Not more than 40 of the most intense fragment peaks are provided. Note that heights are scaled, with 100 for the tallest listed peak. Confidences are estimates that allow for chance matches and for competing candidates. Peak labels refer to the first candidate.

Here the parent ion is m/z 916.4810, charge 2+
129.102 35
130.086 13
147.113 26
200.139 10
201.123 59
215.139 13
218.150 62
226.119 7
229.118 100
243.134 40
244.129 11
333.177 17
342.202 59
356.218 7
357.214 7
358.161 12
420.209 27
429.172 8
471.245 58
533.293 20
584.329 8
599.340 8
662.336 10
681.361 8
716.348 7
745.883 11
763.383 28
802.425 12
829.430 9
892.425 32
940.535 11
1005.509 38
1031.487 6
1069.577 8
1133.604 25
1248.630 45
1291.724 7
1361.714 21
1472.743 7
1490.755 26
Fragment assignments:
147.113 → y1
218.150 → y2
333.177 → y3
420.209 → y4
533.293 → y5
662.336 → y6
763.383 → y7
892.425 → y8
1005.509 → y9
1133.604 → y10
1248.630 → y11
1361.714 → y12
681.361 → y12++
1490.755 → y13
745.883 → y13++
802.425 → y14++
229.118 → b2
342.202 → b3
471.245 → b4
584.329 → b5
940.535 → b8
1069.577 → b9
129.102 → y1-H2O
130.086 → y1-NH3
200.139 → y2-H2O
1472.743 → y13-H2O
201.123 → a2
215.139 → int. IE-CO
243.134 → int. IE
244.129 → int. DK
356.218 → int. LIE
357.214 → int. IDK
358.161 → int. EID
Hits:
- DLIEIDKLETELSDAK - very high
Elemental formula: C79H134N18O31
Theoretical neutral mass: 1830.9462 Da
Bonds covered: 14 of 15
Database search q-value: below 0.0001
Residues whose order the peaks leave open: D1-L2

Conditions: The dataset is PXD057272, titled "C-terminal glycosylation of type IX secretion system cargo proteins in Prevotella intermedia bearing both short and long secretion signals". The sample was taken from Prevotella intermedia ATCC 25611 = DSM 20706. Conditions of this sample: strain: ATCC 25611; medium: brain-heart infusion and tryptic soy broth with hemin, vitamin K and cysteine; time: 24 h growth. The digest was prepared with trypsin. Which instrument? Orbitrap Fusion Lumos.